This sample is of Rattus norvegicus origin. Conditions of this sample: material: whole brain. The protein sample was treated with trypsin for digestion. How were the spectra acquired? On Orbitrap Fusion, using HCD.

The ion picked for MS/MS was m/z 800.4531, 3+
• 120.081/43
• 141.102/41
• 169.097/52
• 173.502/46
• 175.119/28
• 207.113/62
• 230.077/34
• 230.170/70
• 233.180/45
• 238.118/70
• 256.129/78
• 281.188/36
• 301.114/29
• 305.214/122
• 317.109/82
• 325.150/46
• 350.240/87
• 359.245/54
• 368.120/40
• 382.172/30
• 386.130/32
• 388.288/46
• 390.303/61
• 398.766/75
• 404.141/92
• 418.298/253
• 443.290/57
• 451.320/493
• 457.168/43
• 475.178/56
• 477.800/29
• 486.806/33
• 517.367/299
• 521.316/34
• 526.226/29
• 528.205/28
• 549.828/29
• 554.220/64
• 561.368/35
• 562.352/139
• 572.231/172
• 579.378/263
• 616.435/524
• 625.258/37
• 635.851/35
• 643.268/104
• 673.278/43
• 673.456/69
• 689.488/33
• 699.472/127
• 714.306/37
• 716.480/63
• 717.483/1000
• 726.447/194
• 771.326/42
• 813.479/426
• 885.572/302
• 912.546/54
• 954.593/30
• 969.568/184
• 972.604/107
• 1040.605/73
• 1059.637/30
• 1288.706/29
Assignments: {"F immonium": 120.081, "internal PA-CO": 141.102, "internal PA": 169.097, "internal GGD": 230.077, "internal PAS-H2O": 238.118, "internal PAS": 256.129, "internal GGDA": 301.114, "intact tag": 305.214, "internal SGGD": 317.109, "a1": 390.303, "b1": 418.298, "y1": 451.320, "b2": 517.367, "y2-H2O": 561.368, "y2-NH3": 562.352, "y2": 579.378, "b3": 616.435, "a4": 689.488, "b4-H2O": 699.472, "b4": 717.483, "y3": 726.447, "y4": 813.479, "b6": 885.572, "y5": 912.546, "b7-H2O": 954.593, "y6": 969.568, "b7": 972.604, "y7": 1040.605, "b8": 1059.637, "b11": 1288.706}
Interpretation: [+304.2071]-LVVTPASSGGDAAGVSFQK[+304.2071]
Confidence: 0.99
Alternative assignments: none found
PTMs: a TMTpro tag on the N-terminus and a TMTpro tag on K19 | Elemental formula: C94[13C]14H177N23[15N]4O33 | Monoisotopic mass: 2398.3353 Da | Error: +0.9 ppm | Share of listed intensity explained: 74% | Bonds covered: 15 of 18 | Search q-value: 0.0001 | Neutral mass: 2398.337 Da